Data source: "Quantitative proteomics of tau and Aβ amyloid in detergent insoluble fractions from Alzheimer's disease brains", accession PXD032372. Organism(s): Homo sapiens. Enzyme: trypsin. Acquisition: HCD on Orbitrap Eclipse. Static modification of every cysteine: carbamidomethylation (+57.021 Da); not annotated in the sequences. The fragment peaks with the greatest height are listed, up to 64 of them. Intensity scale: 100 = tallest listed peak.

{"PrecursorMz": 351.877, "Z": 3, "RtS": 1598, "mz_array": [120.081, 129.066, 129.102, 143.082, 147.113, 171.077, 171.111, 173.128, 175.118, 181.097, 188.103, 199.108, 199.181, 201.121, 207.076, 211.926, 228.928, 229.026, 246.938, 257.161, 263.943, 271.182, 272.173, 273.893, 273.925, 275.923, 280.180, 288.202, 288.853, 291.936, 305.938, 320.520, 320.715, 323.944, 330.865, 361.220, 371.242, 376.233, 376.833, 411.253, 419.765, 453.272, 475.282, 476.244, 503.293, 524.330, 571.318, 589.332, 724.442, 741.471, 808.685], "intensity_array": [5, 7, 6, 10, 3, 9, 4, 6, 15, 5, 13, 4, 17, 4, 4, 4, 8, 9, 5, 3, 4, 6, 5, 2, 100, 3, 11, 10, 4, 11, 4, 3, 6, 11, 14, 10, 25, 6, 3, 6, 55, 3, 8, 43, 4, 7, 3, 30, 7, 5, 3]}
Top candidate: NTPTVLRPR, 99%
Modifications: none
Molecular formula: C45H80N16O13
Explained intensity: 29%
Bonds covered: 6 of 8
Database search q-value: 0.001
Protein match: Small G protein signaling modulator 1 (SGSM1, Q2NKQ1)
Order not fixed by the main ion series: N1-T2, L6-R7
Assignments: 175.118 (y1), 272.173 (y2), 271.182 (y4^2), 320.715 (y5^2), 741.471 (y6), 371.242 (y6^2), 419.765 (y7^2), 280.180 (y7^3), 411.253 (y3-17), 524.330 (y4-17), 724.442 (y6-17), 188.103 (a2)